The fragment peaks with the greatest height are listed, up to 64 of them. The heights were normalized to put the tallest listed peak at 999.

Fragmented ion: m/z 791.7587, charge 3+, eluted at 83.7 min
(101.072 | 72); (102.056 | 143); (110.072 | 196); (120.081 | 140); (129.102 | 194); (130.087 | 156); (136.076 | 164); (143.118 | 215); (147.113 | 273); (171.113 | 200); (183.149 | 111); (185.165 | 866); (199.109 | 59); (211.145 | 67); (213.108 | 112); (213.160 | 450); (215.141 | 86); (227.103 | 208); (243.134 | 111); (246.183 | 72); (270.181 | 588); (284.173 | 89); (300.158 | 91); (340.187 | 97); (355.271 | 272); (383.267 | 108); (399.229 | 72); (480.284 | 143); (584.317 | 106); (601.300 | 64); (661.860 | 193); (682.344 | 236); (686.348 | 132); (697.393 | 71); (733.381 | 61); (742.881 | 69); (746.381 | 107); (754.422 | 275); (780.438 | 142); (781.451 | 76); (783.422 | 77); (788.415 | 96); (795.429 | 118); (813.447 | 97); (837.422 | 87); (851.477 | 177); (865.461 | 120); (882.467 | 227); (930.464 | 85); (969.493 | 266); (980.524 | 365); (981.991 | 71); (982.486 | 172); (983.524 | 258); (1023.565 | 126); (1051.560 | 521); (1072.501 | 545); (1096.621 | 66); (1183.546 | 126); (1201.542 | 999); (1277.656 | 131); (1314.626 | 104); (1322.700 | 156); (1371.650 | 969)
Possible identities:
1. FRLTYVAEAPELTQGLSNVHK | 0.99
Modifications: none | Molecular formula: C107H169N29O32 | Monoisotopic mass: 2372.2488 Da | Mass error: +2.3 ppm | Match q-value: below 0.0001 | Neutral mass: 2372.254 Da | Order not shown by the fragments: F1-V6, P10-E11, S17-V19
Peak identities: 101.072 is Q immonium | 102.056 is E immonium | 110.072 is H immonium | 120.081 is F immonium | 129.102 is y(1)-H2O | 130.087 is y(1)-NH3 | 136.076 is Y immonium | 147.113 is y(1) | 284.173 is y(2) | 300.158 is VAE internal | 340.187 is PEL internal | 584.317 is y(5) | 661.860 is y(12)++ | 697.393 is y(6) | 746.381 is b(13)++ | 754.422 is y(7) | 780.438 is b(6) | 788.415 is y(15)-H2O++ | 851.477 is b(7) | 865.461 is y(8)-NH3 | 882.467 is y(8) | 930.464 is b(17)-NH3++ | 980.524 is b(8) | 983.524 is y(9) | 1023.565 is a(9) | 1051.560 is b(9) | 1096.621 is y(10) | 1277.656 is b(11) | 1322.700 is y(12)
Looks chimeric with: VIGIECSSISDYAVK (2+), giving 213.160 is b(2) | 246.183 is y(2) | 270.181 is b(3) | 383.267 is b(4) | 480.284 is y(4) | 682.344 is y(6) | 795.429 is y(7) | 969.493 is y(9) | 1072.501 is y(10) | 1201.542 is y(11) | 1314.626 is y(12) | 1371.650 is y(13)

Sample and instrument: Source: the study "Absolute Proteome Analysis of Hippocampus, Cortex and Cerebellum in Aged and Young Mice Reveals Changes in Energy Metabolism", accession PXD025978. The biological source of the sample is Mus musculus. Sample details: strain: C57BL/10J; extract: SDS lysate, MED FASP LysC and trypsin digest. Digestion protease: trypsin. MS2 spectra: HCD, acquired on Q Exactive HF.